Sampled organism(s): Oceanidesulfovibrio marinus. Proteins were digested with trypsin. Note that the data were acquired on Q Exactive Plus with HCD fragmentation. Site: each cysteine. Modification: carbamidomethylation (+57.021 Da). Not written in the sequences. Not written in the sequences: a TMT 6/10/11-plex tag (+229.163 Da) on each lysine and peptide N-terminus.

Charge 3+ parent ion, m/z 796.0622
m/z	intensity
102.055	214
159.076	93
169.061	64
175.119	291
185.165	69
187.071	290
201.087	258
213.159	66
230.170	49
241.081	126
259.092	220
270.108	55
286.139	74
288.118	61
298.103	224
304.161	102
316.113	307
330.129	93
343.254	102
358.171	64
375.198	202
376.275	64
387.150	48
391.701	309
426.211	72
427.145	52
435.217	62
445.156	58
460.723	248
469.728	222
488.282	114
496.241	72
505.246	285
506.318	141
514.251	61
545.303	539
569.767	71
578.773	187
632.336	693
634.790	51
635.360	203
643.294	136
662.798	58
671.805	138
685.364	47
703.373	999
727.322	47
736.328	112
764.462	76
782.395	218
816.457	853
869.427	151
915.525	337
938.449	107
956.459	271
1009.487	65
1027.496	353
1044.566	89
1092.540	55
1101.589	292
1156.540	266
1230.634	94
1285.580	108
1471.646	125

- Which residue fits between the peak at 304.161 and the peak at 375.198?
  Here the gap is 71.037, a match for alanine (A) with its residue mass of 71.037.

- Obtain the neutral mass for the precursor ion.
  With 1.00728 as the proton mass, (m/z − 1.00728) × 3 = 2385.165 Da.

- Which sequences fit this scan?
  #1 LYEM(ox)SSAEEGEVLASGLAER (99%)

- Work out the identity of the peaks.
  102.06: Imm-E, 159.08: SA internal, 169.06: EG-18 internal, 175.12: y1, 185.17: VL-28 internal, 187.07: EG internal, 201.09: AE internal, 213.16: VL internal, 230.17: cleaved tag, 241.08: EE-18 internal, 259.09: EE internal, 270.11: SAE-18 internal, 286.14: GEV internal, 288.12: SAE internal, 298.10: EEG-18 internal, 304.16: y2, 316.11: EEG internal, 330.13: AEE internal, 343.25: b1, 358.17: y3-17, 375.20: y3, 387.15: AEEG internal, 445.16: EEGE internal, 488.28: y4, 506.32: b2, 545.30: y5, 632.34: y6, 635.36: b3, 685.36: y7-18, 703.37: y7, 782.40: b4, 816.46: y8, 869.43: b5, 915.53: y9, 938.45: b6-18, 956.46: b6, 1009.49: b7-18, 1027.50: b7, 1044.57: y10, 1092.54: b8-64, 1101.59: y11, 1156.54: b8, 1230.63: y12, 1285.58: b9, 1471.65: b11

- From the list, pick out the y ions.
  y1, y2, y3, y4, y5, y6, y7, y8, y9, y10, y11 and y12.

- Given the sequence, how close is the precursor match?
  The error is +3.1 ppm relative to the theoretical m/z of 796.0597.